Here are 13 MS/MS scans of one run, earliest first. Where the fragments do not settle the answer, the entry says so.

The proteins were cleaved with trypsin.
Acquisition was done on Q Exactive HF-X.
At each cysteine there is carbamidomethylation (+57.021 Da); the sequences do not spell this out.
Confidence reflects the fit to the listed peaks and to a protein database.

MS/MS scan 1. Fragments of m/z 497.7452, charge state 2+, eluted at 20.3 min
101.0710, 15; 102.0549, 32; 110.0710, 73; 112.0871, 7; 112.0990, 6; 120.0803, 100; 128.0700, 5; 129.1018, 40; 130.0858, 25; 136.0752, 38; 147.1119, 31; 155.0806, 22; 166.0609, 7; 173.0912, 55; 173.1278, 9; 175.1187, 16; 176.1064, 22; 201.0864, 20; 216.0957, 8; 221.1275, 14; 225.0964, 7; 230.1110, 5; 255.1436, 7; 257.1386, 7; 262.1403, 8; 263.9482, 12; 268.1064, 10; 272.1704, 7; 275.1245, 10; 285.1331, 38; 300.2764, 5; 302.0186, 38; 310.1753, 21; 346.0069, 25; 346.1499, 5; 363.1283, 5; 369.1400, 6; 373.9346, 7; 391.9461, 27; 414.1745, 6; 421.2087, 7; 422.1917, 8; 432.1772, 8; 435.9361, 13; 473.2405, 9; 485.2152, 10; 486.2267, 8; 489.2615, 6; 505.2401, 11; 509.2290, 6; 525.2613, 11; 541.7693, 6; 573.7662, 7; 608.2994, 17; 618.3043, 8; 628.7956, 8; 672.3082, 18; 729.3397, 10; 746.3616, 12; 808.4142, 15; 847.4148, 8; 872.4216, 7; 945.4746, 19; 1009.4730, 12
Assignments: 147.11 (y1 +K) | 262.14 (y2 +D) | 489.26 (y4 +QV) | 618.30 (y5 +E) | 746.36 (y6 +Q) | 847.41 (y7 +T) | 129.10 (y1-18) | 130.09 (y1-17) | 729.34 (y6-17) | 221.13 (a2) | 101.07 (imm Q) | 102.05 (imm E) | 120.08 (imm F)
Interpretation: FTQEQVDK, 95%
Calculated monoisotopic mass: 993.4767 Da | Explained intensity: 29%

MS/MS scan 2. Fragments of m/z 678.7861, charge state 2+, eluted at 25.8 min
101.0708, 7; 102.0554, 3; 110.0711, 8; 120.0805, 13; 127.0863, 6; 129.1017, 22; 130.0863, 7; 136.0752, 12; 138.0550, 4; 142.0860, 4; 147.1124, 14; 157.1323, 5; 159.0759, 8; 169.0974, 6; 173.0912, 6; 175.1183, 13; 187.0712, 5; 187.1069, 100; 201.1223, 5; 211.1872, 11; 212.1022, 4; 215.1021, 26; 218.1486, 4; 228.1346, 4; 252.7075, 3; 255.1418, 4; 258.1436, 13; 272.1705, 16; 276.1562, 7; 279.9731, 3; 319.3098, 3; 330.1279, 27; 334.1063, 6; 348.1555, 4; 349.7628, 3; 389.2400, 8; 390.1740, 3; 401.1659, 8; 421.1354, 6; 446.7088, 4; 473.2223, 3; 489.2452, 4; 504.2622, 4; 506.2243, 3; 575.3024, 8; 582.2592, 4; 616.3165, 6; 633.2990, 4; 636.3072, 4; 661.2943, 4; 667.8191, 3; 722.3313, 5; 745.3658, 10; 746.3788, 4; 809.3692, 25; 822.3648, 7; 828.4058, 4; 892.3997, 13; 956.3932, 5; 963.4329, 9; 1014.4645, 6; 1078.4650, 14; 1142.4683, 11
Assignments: 147.11 (y1 +K) | 276.16 (y2 +E) | 389.24 (y3 +I) | 504.26 (y4 +D) | 575.30 (y5 +A) | 722.33 (y6 +M[Oxidation]) | 809.37 (y7 +S) | 1142.47 (y10 +DSM) | 215.10 (b2 +DV) | 330.13 (b3 +D) | 129.10 (y1-18) | 130.09 (y1-17) | 258.14 (y2-18) | 745.37 (y7-64) | 1078.47 (y10-64) | 187.11 (a2) | 159.08 (int. AD-28) | 187.07 (int. AD) | 334.11 (int. DSM) | 421.14 (int. DSMS) | 102.06 (imm E)
Interpretation: DVDSMSM[Oxidation]ADIEK, 99%
Calculated monoisotopic mass: 1355.5585 Da | Explained intensity: 57%

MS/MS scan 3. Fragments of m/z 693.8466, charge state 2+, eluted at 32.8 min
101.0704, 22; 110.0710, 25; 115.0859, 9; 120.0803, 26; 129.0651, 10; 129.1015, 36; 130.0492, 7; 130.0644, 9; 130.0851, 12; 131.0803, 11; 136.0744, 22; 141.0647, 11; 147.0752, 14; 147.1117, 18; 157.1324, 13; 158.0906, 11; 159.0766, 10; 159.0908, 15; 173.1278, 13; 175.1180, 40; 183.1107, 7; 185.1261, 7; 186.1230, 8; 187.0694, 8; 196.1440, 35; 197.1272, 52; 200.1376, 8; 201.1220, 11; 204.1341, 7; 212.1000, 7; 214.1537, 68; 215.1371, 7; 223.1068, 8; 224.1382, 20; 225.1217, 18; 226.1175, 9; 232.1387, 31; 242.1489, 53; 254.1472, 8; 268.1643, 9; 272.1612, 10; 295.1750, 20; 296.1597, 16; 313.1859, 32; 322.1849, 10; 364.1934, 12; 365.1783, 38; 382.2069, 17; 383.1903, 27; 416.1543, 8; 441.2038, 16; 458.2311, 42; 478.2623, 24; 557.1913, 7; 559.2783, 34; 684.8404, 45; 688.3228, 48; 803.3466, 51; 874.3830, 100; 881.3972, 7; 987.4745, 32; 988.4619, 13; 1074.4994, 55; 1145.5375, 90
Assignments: 175.12 (y1 +R) | 232.14 (y2 +G) | 458.23 (y4 +PE) | 559.28 (y5 +T) | 688.32 (y6 +E) | 803.35 (y7 +D) | 874.38 (y8 +A) | 987.47 (y9 +L) | 1074.50 (y10 +S) | 1145.54 (y11 +A) | 242.15 (b2 +QL) | 313.19 (b3 +A) | 158.09 (y1-17) | 441.20 (y4-17) | 224.14 (b2-18) | 225.12 (b2-17) | 295.18 (b3-18) | 296.16 (b3-17) | 382.21 (b4-18) | 383.19 (b4-17) | 101.07 (a1) | 214.15 (a2) | 684.84 (precursor-18^2) | 131.08 (int. AS-28) | 141.06 (int. AS-18) | 157.13 (int. LA-28) | 159.08 (int. AS) | 173.13 (int. SL-28) | 183.11 (int. SL-18) | 185.13 (int. LA) | 187.07 (int. AD) | 201.12 (int. SL) | 254.15 (int. LAS-18) | 272.16 (int. LAS)
Interpretation: QLASLADETPEGR, 99%
Calculated monoisotopic mass: 1385.6787 Da | Explained intensity: 68%

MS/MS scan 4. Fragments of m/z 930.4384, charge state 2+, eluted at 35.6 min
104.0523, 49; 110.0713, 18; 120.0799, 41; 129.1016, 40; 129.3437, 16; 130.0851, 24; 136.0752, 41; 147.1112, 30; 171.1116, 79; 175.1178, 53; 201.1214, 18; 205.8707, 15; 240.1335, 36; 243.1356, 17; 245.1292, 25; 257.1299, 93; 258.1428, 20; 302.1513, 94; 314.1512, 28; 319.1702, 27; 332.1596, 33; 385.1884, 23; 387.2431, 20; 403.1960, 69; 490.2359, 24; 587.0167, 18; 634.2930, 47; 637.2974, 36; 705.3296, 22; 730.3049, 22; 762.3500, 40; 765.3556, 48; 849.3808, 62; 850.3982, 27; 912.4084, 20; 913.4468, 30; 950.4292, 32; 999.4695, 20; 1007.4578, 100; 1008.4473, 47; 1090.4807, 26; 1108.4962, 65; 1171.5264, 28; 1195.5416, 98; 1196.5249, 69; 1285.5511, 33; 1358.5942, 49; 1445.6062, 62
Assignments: 147.11 (y1 +K) | 490.24 (y4 +DVE) | 634.29 (y6 +GS) | 705.33 (y7 +A) | 762.35 (y8 +G) | 849.38 (y9 +S) | 950.43 (y10 +T) | 1007.46 (y11 +G) | 1108.50 (y12 +T) | 1195.54 (y13 +S) | 1358.59 (y14 +Y) | 1445.61 (y15 +S) | 171.11 (b2 +VA) | 302.15 (b3 +M) | 129.10 (y1-18) | 130.09 (y1-17) | 258.14 (y2-18) | 1090.48 (y12-18) | 201.12 (int. IS) | 245.13 (int. MI) | 314.15 (int. MIS-18) | 332.16 (int. MIS) | 403.20 (int. AMIS) | 104.05 (imm M) | 136.08 (imm Y)
Interpretation: VAMISYSTGTSGAGSDVEK, 75%; other, 25%

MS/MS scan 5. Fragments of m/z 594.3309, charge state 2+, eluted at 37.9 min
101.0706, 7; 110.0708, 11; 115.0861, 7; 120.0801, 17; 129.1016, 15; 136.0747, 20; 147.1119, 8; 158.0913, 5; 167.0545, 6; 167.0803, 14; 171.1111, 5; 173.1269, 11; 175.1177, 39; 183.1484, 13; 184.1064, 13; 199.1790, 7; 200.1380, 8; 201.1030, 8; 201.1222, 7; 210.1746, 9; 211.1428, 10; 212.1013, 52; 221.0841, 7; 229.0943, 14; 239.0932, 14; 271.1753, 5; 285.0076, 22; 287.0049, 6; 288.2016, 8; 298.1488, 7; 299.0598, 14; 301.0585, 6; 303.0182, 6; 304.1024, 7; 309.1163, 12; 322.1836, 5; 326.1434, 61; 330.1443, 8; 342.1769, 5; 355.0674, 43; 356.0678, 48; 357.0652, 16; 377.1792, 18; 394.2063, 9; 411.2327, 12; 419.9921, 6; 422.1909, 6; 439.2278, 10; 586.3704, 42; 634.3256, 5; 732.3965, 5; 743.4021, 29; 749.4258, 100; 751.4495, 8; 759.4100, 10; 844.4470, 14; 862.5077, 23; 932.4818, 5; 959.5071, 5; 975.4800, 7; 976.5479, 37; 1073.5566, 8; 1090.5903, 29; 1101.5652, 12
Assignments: 175.12 (y1 +R) | 288.20 (y2 +I) | 749.43 (y6) | 862.51 (y7 +I) | 976.55 (y8 +N) | 1090.59 (y9 +N) | 212.10 (b2 +PN) | 326.14 (b3 +N) | 439.23 (b4 +I) | 158.09 (y1-17) | 271.18 (y2-17) | 732.40 (y6-17) | 1073.56 (y9-17) | 309.12 (b3-17) | 184.11 (a2) | 298.15 (a3) | 411.23 (a4) | 342.18 (int. NNI) | 101.07 (imm Q) | 136.07 (imm Y)
Interpretation: PNNIYGQIIR, 99%
Calculated monoisotopic mass: 1186.6459 Da | Explained intensity: 46%

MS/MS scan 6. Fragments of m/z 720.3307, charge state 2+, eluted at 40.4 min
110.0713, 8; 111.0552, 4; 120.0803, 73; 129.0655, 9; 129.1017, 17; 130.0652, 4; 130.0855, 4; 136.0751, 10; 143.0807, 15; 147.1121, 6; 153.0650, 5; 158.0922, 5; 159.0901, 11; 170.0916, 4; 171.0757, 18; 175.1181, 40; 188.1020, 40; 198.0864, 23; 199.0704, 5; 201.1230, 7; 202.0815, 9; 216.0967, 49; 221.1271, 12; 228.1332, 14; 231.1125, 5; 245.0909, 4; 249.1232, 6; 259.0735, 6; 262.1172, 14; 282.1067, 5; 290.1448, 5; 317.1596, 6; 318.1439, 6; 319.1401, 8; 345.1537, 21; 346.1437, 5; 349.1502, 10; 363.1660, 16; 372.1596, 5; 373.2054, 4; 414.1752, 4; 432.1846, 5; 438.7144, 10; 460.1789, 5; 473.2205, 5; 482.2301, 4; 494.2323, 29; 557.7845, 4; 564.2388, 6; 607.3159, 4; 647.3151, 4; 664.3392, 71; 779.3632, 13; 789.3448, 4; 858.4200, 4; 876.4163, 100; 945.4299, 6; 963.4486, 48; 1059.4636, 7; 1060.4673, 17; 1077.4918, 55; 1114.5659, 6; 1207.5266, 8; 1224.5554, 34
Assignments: 175.12 (y1 +R) | 290.14 (y2 +D) | 494.23 (y4 +GF) | 607.32 (y5 +L) | 664.34 (y6 +G) | 779.36 (y7 +D) | 876.42 (y8 +P) | 438.71 (y8^2) | 963.45 (y9 +S) | 482.23 (y9^2) | 1077.49 (y10 +N) | 1224.56 (y11 +F) | 216.10 (b2 +NT) | 363.17 (b3 +F) | 564.24 (b5 +NS) | 158.09 (y1-17) | 647.32 (y6-17) | 945.43 (y9-18) | 473.22 (y9-18^2) | 1060.47 (y10-17) | 1207.53 (y11-17) | 198.09 (b2-18) | 199.07 (b2-17) | 345.15 (b3-18) | 460.18 (b4-17) | 188.10 (a2) | 202.08 (int. NS) | 221.13 (int. TF-28) | 228.13 (int. GLG) | 231.11 (int. TF-18) | 249.12 (int. TF) | 262.12 (int. FN) | 349.15 (int. FNS) | 120.08 (imm F)
Interpretation: NTFNSPDGLGFDR, 99%
Calculated monoisotopic mass: 1438.6477 Da | Explained intensity: 79%

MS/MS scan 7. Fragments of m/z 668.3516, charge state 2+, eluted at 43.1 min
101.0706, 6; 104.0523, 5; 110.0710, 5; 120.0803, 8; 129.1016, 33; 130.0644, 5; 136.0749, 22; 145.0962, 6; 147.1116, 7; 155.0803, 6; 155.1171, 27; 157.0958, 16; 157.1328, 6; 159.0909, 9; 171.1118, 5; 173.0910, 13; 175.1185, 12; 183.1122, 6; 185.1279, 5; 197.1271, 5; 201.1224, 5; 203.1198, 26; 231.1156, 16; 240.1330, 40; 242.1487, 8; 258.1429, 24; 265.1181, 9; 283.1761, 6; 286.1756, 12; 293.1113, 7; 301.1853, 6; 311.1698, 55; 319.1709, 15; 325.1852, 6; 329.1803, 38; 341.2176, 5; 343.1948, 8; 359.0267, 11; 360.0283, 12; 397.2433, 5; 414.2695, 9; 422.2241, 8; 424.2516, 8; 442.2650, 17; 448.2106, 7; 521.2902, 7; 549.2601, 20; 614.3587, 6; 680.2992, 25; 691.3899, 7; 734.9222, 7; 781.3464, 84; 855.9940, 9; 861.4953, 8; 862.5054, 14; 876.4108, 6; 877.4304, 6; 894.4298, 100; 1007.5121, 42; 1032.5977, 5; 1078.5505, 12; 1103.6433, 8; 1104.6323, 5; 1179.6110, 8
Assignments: 175.12 (y1 +R) | 319.17 (y3 +SG) | 448.21 (y4 +E) | 549.26 (y5 +T) | 680.30 (y6 +M) | 781.35 (y7 +T) | 894.43 (y8 +I) | 1007.51 (y9 +L) | 1078.55 (y10 +A) | 157.10 (b2 +GV) | 258.14 (b3 +T) | 329.18 (b4 +A) | 442.27 (b5 +L) | 240.13 (b3-18) | 311.17 (b4-18) | 424.25 (b5-18) | 129.10 (a2) | 301.19 (a4) | 414.27 (a5) | 145.10 (int. TA-28) | 155.08 (int. TA-18) | 157.13 (int. AL-28) | 173.09 (int. TA) | 183.11 (int. VT-18) | 185.13 (int. AL) | 201.12 (int. VT) | 286.18 (int. TAL) | 104.05 (imm M)
Interpretation: GVTALITMTESGR, 75%; other, 25%

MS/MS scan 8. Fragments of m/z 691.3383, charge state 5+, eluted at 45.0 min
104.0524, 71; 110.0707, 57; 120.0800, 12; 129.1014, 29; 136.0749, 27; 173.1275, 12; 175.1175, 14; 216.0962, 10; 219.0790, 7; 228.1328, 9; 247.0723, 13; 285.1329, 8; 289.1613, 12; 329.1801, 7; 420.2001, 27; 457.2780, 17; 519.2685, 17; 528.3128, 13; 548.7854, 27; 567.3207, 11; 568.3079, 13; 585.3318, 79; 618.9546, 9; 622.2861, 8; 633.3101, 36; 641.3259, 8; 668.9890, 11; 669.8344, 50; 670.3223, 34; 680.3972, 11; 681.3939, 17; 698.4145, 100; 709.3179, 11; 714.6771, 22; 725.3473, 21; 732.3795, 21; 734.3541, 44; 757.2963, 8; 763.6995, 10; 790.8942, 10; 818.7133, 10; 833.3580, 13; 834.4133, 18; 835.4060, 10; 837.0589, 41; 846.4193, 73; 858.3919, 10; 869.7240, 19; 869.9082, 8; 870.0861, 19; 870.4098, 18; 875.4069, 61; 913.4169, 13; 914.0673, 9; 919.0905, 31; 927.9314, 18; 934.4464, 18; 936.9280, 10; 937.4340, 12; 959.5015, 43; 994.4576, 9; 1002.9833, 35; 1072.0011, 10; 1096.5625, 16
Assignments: none
Interpretation: not identified

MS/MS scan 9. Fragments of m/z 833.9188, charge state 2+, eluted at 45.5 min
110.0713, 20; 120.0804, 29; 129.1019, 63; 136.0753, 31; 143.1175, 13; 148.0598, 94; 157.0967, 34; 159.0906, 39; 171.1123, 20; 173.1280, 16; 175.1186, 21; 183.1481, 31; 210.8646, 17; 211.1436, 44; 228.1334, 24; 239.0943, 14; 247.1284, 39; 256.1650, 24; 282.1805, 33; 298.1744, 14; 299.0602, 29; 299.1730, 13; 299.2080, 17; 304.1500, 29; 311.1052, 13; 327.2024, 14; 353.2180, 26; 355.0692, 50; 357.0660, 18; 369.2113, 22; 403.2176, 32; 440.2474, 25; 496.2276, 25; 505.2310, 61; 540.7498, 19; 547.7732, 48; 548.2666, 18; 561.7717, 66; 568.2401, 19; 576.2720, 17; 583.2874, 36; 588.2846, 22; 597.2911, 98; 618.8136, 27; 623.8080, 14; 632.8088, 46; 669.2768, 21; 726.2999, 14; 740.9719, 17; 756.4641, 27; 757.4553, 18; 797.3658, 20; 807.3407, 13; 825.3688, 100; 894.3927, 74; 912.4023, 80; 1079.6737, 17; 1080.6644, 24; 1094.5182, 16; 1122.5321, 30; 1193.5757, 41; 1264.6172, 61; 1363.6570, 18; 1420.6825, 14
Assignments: 148.06 (y1 +E) | 247.13 (y2 +V) | 304.15 (y3 +G) | 403.22 (y4 +V) | 568.24 (b5) | 669.28 (b6 +T) | 726.30 (b7 +G) | 825.37 (b8 +V) | 912.40 (b9 +S) | 505.23 (b10^2 +P) | 1122.53 (b11 +L) | 561.77 (b11^2) | 1193.58 (b12 +A) | 597.29 (b12^2) | 1264.62 (b13 +A) | 632.81 (b13^2) | 894.39 (b9-18) | 496.23 (b10-18^2) | 588.28 (b12-18^2) | 623.81 (b13-18^2) | 173.13 (a2) | 129.10 (int. GV-28) | 143.12 (int. AV-28) | 157.10 (int. GV) | 171.11 (int. AV) | 183.15 (int. PL-28) | 211.14 (int. PL) | 228.13 (int. AVG) | 256.17 (int. LAA) | 282.18 (int. PLA) | 298.17 (int. SPL) | 327.20 (int. AVGV) | 353.22 (int. PLAA) | 369.21 (int. SPLA) | 110.07 (imm H)
Interpretation: LSDHDTGVSPLAAVGVE, 99%
Calculated monoisotopic mass: 1665.8210 Da | Explained intensity: 67%

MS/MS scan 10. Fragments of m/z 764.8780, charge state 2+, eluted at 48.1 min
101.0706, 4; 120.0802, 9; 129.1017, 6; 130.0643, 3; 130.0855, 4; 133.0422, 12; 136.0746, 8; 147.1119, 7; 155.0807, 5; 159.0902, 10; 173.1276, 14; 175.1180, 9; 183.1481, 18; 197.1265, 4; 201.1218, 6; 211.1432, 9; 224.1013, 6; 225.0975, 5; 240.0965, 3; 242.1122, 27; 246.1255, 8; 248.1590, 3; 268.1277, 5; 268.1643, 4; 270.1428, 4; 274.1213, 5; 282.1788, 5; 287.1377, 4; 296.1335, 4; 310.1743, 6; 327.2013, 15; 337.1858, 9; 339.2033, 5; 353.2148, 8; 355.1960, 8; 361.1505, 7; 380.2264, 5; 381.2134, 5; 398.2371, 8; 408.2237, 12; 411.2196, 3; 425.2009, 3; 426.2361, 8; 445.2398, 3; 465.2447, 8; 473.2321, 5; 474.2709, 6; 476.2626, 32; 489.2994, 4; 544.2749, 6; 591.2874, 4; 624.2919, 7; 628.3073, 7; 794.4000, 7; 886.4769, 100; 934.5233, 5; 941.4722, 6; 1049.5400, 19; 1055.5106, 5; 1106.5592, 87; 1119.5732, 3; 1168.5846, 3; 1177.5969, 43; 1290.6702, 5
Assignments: 624.29 (y5) | 794.40 (y7 +GI) | 941.47 (y8 +F) | 1055.51 (y9 +N) | 1168.58 (y10 +L) | 201.12 (b2 +SI) | 361.15 (b3 +C) | 544.27 (b10-17^2) | 173.13 (a2) | 101.07 (imm Q) | 120.08 (imm F) | 133.04 (imm C(cam)) | 136.07 (imm Y)
Interpretation: SICLNFGIAKDYQ, 75%; other, 25%

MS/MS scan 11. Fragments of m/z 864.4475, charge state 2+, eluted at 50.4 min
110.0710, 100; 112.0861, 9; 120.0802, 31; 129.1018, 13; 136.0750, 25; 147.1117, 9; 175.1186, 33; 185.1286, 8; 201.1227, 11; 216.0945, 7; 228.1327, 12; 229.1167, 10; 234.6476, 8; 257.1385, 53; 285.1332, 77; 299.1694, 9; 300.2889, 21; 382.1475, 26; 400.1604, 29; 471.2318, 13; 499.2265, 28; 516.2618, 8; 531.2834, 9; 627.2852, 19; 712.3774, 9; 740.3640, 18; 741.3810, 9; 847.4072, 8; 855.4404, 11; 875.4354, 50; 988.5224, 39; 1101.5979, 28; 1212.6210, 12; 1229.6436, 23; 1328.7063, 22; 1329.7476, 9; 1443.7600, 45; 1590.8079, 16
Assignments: none
Interpretation: unknown

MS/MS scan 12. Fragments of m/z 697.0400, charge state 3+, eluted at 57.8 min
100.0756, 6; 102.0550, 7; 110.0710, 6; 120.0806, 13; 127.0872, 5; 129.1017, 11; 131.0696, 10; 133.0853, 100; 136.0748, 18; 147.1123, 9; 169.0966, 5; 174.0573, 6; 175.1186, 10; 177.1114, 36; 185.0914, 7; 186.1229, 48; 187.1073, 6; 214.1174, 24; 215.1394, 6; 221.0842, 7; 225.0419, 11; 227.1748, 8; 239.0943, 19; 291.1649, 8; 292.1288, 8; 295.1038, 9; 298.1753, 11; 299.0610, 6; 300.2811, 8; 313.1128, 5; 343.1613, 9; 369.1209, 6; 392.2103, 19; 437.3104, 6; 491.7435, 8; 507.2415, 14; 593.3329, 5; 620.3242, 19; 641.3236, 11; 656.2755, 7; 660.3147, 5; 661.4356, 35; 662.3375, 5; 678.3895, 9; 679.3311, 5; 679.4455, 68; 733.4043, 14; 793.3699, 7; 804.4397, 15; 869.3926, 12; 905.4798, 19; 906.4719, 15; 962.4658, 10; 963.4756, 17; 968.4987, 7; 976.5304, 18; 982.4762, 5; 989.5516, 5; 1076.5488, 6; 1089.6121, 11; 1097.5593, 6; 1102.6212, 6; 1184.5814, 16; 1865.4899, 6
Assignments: none
Interpretation: unassigned

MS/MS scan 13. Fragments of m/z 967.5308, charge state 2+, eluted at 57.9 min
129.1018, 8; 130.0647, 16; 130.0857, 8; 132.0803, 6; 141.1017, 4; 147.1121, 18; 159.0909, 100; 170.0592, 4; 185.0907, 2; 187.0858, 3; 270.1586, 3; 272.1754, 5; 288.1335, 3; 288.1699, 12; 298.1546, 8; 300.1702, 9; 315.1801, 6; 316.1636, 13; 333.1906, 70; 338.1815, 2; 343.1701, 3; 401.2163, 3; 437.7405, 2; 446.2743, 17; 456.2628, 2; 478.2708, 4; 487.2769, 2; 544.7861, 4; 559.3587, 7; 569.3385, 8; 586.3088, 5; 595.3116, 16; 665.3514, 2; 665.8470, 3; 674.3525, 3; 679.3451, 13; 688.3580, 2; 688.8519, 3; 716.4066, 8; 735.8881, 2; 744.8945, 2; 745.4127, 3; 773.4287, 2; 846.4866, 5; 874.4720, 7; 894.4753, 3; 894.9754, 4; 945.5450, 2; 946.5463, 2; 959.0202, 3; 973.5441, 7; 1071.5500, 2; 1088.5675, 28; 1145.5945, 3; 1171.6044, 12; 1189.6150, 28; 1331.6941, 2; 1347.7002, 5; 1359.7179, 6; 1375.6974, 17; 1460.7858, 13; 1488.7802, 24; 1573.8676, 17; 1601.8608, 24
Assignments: none
Interpretation: not identified